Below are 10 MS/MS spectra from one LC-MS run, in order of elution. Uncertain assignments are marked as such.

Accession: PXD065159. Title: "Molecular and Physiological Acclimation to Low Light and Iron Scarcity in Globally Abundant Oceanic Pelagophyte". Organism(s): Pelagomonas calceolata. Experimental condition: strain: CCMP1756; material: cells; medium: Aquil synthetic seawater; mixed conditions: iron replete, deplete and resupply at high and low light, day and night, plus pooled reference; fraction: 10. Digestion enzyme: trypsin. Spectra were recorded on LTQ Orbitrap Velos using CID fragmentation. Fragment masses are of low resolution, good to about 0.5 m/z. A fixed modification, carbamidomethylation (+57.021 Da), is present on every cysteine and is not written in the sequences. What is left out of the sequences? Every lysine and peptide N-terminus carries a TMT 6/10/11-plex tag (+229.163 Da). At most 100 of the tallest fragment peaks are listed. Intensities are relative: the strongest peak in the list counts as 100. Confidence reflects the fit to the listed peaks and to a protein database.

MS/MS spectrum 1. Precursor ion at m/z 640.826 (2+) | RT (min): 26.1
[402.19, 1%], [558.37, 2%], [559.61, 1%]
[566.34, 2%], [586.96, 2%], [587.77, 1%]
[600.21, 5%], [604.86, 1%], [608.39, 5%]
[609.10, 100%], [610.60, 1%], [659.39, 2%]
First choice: TAAGEM(ox)AQTR
How sure: 60%
Lower-ranked matches: none of these - 40%
Neutral mass: 1279.637 Da
Peak identities: -

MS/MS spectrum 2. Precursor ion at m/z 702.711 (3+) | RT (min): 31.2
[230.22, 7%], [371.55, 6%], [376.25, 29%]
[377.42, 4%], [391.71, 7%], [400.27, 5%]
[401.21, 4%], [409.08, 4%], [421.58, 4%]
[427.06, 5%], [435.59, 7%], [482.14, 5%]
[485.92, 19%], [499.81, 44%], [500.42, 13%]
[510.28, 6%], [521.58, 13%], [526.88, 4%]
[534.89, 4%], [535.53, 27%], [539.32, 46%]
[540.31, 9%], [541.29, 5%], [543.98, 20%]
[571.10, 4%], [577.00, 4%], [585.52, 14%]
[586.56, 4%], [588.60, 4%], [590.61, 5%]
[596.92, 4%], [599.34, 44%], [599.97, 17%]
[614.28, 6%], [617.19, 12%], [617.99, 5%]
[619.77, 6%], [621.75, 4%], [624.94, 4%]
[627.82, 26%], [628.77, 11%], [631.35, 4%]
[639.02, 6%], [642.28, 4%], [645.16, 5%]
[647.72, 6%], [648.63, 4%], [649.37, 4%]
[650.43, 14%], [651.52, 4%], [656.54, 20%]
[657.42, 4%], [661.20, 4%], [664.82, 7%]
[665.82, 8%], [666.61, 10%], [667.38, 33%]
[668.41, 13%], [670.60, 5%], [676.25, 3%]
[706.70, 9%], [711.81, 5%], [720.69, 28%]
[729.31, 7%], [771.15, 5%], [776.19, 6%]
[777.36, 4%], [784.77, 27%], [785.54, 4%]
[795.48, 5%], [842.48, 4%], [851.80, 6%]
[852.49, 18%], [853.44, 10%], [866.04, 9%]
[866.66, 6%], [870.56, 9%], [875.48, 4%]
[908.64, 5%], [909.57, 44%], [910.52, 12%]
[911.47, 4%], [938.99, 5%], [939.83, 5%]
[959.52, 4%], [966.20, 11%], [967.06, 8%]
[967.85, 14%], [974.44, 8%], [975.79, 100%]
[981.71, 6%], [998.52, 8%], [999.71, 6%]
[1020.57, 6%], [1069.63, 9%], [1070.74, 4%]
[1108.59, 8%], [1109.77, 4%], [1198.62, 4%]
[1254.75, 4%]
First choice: NRGGQGAQAQGGQQYK
How sure: 99%
Mods: only the fixed ones
Explained intensity: 48%
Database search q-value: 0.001
Neutral mass: 2105.111 Da
Residues whose order the peaks leave open: N1-G4, Q5-A7
Peak identities: y2 539.32 | b10^2+ 599.34 | y6 909.57 | b8^2+ 499.81 | y3 667.38 | y1 376.25 | b13^2+ 720.69 | b14^2+ 784.77 | b9^2+ 535.53 | b11^2+ 627.82 | b12^2+ 656.54 | y5 852.49 | y3-NH3 650.43 | y3 M+1 668.41 | y6 M+1 910.52 | b9 1069.63 | b15^2+ 866.04 | b7 870.56 | y8 1108.59 | b8 998.52 | y7-NH3 1020.57 | b4 614.28 | b8 M+1 999.71 | y4 795.48 | y8 M+1 1109.77 | b9 M+1 1070.74 | y1 M+1 377.42 | y3-H2O 649.37 | y3-NH3 M+1 651.52 | b11 1254.75

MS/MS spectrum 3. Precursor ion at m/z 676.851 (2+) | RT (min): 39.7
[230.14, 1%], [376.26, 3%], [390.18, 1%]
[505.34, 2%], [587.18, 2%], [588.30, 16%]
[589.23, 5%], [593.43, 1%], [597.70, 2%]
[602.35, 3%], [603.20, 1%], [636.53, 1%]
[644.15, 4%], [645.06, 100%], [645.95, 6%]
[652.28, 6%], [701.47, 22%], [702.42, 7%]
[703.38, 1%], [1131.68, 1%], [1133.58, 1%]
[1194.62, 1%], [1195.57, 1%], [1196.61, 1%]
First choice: CM(ox)DPVEK
How sure: 90%
Mods: oxidation on M2
Explained intensity: 22%
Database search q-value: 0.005
Neutral mass: 1351.687 Da
Residues whose order the peaks leave open: M2-D3, P4-V5
Peak identities: y4 701.47 | y4 M+1 702.42 | b3 652.28 | y1 376.26 | y2 505.34 | b1 390.18

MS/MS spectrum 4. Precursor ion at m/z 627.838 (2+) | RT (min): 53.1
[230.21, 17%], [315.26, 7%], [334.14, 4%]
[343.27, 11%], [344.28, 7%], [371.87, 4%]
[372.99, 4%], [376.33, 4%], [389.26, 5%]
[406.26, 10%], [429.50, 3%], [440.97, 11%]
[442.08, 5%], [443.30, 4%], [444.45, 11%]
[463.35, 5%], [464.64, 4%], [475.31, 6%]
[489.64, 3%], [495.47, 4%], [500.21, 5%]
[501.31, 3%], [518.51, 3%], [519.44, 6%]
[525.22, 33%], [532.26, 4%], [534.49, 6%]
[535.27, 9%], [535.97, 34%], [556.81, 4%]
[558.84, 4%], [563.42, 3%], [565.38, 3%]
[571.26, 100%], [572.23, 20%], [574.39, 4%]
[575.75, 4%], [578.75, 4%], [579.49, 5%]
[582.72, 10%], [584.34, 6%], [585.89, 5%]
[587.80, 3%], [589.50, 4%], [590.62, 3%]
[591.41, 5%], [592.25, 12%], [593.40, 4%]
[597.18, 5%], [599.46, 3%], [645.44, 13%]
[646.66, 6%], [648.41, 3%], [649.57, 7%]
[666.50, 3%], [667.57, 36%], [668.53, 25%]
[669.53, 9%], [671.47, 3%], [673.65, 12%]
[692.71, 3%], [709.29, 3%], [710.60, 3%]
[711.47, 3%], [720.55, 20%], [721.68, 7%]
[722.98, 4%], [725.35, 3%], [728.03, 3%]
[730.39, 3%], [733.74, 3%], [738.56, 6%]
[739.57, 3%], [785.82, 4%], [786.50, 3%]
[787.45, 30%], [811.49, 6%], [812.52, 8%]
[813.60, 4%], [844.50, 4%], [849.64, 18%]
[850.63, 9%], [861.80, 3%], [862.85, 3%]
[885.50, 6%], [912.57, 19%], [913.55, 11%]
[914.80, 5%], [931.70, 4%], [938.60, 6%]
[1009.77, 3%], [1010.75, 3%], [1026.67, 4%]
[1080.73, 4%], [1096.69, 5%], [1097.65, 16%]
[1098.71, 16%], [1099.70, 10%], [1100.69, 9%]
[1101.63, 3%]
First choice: LTYIECAR
How sure: 90%
Mods: only the fixed ones
Explained intensity: 19%
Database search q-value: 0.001
Protein: ADP,ATP carrier protein (PCAL00307_LOCUS19120, A0A7S4A4T1)
Neutral mass: 1253.661 Da
Residues whose order the peaks leave open: C6-A7
Peak identities: b4 720.55 | y7 912.57 | b5 849.64 | y7 M+1 913.55 | b2 444.45 | b1 343.27 | y3 406.26 | y4 535.27 | b5 M+1 850.63 | b4 M+1 721.68 | a1 315.26 | y6 811.49 | a3 579.49 | y3-NH3 389.26 | b7 1080.73 | b3-H2O 589.50 | y5 648.41

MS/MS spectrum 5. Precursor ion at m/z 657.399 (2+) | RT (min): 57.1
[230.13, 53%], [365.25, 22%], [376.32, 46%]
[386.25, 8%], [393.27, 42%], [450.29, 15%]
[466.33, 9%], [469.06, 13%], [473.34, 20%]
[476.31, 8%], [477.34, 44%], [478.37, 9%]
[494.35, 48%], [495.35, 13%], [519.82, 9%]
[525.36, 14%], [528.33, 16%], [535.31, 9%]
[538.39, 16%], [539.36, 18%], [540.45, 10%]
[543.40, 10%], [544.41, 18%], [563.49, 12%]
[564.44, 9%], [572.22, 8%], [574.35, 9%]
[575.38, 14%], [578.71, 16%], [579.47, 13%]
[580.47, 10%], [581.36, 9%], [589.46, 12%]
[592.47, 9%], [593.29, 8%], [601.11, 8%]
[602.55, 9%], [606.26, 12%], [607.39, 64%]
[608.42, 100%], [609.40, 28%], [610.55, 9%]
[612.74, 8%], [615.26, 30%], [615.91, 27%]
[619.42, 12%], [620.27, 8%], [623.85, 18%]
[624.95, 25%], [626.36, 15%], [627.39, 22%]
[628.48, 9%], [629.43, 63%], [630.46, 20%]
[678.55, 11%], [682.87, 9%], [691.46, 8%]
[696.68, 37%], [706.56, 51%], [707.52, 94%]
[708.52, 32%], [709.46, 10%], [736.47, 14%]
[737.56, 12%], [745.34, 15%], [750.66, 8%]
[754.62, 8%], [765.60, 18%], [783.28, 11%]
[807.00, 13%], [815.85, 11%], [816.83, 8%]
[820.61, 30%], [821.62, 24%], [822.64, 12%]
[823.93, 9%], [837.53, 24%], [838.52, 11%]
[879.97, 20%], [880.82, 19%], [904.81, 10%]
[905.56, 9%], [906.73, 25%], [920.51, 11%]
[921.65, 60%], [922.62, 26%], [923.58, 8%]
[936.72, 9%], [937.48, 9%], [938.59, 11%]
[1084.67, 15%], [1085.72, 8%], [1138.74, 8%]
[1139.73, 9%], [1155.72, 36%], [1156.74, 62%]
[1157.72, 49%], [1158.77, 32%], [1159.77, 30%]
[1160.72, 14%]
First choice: YTLVMTK
How sure: 99%
Mods: only the fixed ones
Explained intensity: 38%
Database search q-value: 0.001
Protein: HMG box domain-containing protein (PECAL_4P11600, A0A8J2WYT3)
Neutral mass: 1312.783 Da
Residues whose order the peaks leave open: none
Peak identities: y3 608.42 | y4 707.52 | b3 607.39 | y6 921.65 | b4 706.56 | b2 494.35 | y1 376.32 | y2 477.34 | b1 393.27 | y4 M+1 708.52 | y5 820.61 | y3 M+1 609.40 | y6 M+1 922.62 | b5 837.53 | a1 365.25 | b2 M+1 495.35 | b3-H2O 589.46 | b5 M+1 838.52 | b6 938.59 | y2 M+1 478.37 | a2 466.33 | b2-H2O 476.31

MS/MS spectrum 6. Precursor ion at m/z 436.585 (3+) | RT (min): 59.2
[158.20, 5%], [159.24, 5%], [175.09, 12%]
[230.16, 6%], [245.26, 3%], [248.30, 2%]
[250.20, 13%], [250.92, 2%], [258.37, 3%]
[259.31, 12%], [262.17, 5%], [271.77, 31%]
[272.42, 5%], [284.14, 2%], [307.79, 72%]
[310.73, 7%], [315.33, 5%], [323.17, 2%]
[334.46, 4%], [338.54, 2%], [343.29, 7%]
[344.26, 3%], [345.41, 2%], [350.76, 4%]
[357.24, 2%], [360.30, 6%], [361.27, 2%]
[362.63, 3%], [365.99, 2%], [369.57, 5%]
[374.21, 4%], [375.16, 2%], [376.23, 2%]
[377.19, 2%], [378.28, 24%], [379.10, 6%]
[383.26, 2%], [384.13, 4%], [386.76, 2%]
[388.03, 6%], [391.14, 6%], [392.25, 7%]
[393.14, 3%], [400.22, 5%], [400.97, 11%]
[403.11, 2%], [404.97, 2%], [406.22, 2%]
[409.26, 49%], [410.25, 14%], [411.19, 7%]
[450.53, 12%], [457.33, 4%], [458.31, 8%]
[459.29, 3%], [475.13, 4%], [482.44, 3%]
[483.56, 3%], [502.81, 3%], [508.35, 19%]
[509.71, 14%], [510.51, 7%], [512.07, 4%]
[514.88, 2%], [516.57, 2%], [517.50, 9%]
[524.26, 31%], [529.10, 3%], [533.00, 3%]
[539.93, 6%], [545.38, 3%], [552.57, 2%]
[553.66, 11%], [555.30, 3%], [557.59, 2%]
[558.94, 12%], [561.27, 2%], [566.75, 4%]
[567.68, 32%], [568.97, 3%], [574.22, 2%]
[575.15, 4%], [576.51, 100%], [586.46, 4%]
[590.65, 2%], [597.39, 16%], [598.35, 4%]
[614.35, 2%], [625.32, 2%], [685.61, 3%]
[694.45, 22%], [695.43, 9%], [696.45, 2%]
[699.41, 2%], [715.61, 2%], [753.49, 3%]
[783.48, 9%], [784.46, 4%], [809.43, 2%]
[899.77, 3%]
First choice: LRDWVFSR
How sure: 99%
Mods: only the fixed ones
Explained intensity: 44%
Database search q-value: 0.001
Protein: leucine--tRNA ligase (PECAL_4P12440, A0A8J2WZM2)
Neutral mass: 1306.733 Da
Residues whose order the peaks leave open: none
Peak identities: b3^2+ 307.79 | y3 409.26 | b7^2+ 567.68 | b6^2+ 524.26 | y5 694.45 | y4 508.35 | b3-NH3 597.39 | y3 M+1 410.25 | b2^2+ 250.20 | b5^2+ 450.53 | y1 175.09 | b4^2+ 400.97 | b4-NH3 783.48 | y5 M+1 695.43 | b1 343.29 | y2 262.17 | a1 315.33 | b3-NH3 M+1 598.35 | a3 586.46 | b4-NH3 M+1 784.46 | b3 614.35 | y6 809.43

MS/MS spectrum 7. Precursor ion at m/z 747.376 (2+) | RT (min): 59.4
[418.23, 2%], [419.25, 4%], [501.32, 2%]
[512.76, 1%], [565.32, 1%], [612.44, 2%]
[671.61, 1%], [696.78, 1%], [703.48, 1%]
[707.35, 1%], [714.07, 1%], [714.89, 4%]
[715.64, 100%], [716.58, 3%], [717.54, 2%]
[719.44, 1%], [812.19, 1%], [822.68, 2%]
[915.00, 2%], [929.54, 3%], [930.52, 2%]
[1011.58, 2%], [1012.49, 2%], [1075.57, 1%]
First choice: GMM(ox)PGIQDMLR
How sure: 80%
Lower-ranked matches: GM(ox)MPGIQDMLR - 10%
The site of the modification is ambiguous.
Protein: ferredoxin--NADP(+) reductase (PECAL_5P09640, A0A8J2ST07)
Neutral mass: 1492.737 Da
Peak identities, taking the likeliest candidate: y3 419.25 | y8 929.54 | y8 M+1 930.52 | b8 1075.57 | b5 719.44

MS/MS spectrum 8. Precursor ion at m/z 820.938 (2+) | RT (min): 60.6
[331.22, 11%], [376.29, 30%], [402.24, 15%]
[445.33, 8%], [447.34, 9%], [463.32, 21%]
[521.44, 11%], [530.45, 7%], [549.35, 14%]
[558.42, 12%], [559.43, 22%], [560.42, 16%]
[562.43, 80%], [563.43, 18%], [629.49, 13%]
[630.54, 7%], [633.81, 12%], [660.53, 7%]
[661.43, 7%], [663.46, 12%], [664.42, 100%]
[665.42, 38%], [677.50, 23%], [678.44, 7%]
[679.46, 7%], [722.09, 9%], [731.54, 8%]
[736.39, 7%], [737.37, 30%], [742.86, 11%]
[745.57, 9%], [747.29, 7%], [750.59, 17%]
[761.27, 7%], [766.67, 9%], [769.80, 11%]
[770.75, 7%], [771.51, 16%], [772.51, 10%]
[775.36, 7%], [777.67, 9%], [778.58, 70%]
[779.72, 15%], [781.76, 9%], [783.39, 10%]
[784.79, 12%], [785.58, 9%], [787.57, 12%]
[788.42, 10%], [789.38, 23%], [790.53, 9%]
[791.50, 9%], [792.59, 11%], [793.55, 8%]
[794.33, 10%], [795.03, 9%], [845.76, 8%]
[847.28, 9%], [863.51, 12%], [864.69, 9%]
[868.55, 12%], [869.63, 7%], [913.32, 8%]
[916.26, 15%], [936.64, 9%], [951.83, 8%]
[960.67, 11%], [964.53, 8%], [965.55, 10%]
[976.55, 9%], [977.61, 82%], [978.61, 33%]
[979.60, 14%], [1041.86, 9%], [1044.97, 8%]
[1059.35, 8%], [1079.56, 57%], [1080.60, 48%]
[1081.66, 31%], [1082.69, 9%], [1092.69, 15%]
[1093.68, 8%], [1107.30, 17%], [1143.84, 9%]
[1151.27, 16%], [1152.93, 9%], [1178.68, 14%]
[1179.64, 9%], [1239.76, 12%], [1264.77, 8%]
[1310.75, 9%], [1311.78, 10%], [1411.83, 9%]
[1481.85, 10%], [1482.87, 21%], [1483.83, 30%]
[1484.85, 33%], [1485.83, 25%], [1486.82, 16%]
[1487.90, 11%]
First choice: TAFDNWDVSK
How sure: 99%
Mods: only the fixed ones
Explained intensity: 48%
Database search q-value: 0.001
Protein: EF-hand domain-containing protein (PCAL00307_LOCUS15220, A0A7S4A0G0)
Neutral mass: 1639.861 Da
Residues whose order the peaks leave open: none
Peak identities: b4 664.42 | y6 977.61 | y3 562.43 | b5 778.58 | b7 1079.56 | b7 M+1 1080.60 | b4 M+1 665.42 | y6 M+1 978.61 | y1 376.29 | y4 677.50 | y2 463.32 | y3 M+1 563.43 | y7 1092.69 | b5 M+1 779.72 | b2 402.24 | b3 549.35 | b8 1178.68 | y5 863.51 | y8 1239.76 | b1 331.22 | a3 521.44 | y9 1310.75 | b8 M+1 1179.64 | y7 M+1 1093.68 | y2-H2O 445.33 | b6 964.53 | y4-NH3 660.53 | y4 M+1 678.44

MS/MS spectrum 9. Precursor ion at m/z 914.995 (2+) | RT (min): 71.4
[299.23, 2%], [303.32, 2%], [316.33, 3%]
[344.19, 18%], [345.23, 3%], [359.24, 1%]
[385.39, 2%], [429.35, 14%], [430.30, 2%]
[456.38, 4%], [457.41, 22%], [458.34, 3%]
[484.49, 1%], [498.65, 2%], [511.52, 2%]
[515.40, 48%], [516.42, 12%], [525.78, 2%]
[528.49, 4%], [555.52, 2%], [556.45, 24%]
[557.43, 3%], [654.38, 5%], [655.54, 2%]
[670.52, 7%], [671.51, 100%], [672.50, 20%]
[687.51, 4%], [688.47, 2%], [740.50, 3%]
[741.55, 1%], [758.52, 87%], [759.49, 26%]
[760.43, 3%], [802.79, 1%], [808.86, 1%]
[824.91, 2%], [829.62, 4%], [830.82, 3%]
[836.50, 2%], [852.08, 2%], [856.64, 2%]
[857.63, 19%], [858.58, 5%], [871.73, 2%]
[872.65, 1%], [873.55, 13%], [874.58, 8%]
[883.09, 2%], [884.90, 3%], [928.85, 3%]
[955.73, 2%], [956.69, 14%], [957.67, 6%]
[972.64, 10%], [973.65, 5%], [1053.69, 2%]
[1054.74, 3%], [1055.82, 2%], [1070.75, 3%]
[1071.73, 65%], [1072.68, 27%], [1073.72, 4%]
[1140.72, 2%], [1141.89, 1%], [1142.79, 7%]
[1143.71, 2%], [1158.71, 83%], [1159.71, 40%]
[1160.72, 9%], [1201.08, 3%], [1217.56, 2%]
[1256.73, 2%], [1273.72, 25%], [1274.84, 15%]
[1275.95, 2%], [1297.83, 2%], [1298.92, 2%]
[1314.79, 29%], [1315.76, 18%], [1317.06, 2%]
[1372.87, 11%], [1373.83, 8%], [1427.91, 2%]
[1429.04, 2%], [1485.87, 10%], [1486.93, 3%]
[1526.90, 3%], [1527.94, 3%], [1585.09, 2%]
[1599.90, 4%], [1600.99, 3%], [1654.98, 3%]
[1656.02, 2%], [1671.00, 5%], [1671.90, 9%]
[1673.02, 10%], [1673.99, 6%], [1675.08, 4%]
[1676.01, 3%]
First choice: NLVDWVDAGDIVGAR
How sure: 99%
Mods: only the fixed ones
Explained intensity: 88%
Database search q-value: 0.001
Neutral mass: 1827.975 Da
Residues whose order the peaks leave open: G9-D10, G13-A14
Peak identities: b4 671.51 | y8 758.52 | y11 1158.71 | b7 1071.73 | y5 515.40 | y11 M+1 1159.71 | b10 1314.79 | b7 M+1 1072.68 | y8 M+1 759.49 | y12 1273.72 | b3 556.45 | b2 457.41 | b4 M+1 672.50 | b5 857.63 | b10 M+1 1315.76 | b1 or y7^2+ 344.19 | y12 M+1 1274.84 | b6 956.69 | a2 429.35 | y9 873.55 | y5 M+1 516.42 | y13 1372.87 | y10 972.64 | y14 1485.87 | y9 M+1 874.58 | y13 M+1 1373.83 | y7-NH3 670.52 | b8 1142.79 | b6 M+1 957.67 | y10 M+1 973.65 | b5 M+1 858.58 | b4-NH3 654.38 | y7 687.51 | a3 528.49 | a5 829.62 | b12 1526.90 | b2 M+1 458.34 | y14 M+1 1486.93 | b14 1654.98 | b7-NH3 1054.74 | y8-H2O 740.50 | a1 316.33 | b3 M+1 557.43 | b12 M+1 1527.94 | b7-H2O 1053.69 | b11 1427.91 | y11-H2O 1140.72 | y7 M+1 688.47 | y12-NH3 1256.73 | y4-NH3 385.39 | b10-NH3 1297.83 | b7-NH3 M+1 1055.82 | b4-NH3 M+1 655.54 | b8 M+1 1143.71 | b10-NH3 M+1 1298.92 | b11 M+1 1429.04 | b14 M+1 1656.02 | y3 303.32 | y11-H2O M+1 1141.89

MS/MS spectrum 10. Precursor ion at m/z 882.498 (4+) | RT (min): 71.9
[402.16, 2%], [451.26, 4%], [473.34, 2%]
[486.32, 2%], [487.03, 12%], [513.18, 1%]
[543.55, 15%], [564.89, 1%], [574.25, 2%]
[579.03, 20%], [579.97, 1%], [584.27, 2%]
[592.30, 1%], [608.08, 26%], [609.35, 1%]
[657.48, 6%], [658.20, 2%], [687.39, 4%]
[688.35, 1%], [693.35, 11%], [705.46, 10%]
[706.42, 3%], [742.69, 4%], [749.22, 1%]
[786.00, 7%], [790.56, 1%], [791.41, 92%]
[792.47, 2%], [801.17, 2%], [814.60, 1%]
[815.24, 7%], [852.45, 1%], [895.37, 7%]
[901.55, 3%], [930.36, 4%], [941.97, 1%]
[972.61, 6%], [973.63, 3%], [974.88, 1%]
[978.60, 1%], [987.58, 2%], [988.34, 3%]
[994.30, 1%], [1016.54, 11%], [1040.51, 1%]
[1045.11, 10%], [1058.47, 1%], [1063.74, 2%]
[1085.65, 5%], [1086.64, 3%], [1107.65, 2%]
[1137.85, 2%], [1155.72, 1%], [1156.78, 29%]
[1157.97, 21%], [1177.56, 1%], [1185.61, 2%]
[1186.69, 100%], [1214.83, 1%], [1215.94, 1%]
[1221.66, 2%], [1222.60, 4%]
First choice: AFGSLPVALAPWGGDAGCSVAVPGDVLKK
How sure: 99%
Mods: only the fixed ones
Explained intensity: 63%
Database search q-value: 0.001
Protein: Uncharacterized protein (PECAL_3P26160, A0A8J2WXN3)
Neutral mass: 3525.963 Da
Residues whose order the peaks leave open: A1-L5, P6-V7, W12-G13, A16-C18, P23-K29
Peak identities: y19^3+ 791.41 | b10 1156.78 | y7^2+ 608.08 | b10 M+1 1157.97 | b10^2+ 579.03 | b9^2+ 543.55 | b8^2+ 487.03 | y16^2+ 1016.54 | y9^2+ 693.35 | b5 705.46 | y11^2+ 786.00 | y8^2+ 657.48 | b8 972.61 | b9 1085.65 | b5-H2O 687.39 | y10^2+ 742.69 | y14^2+ 930.36 | b8 M+1 973.63 | b9 M+1 1086.64 | b5 M+1 706.42 | b7 901.55 | y20^2+ 1221.66 | y18^2+ 1137.85 | y15^2+ 987.58 | b5-H2O M+1 688.35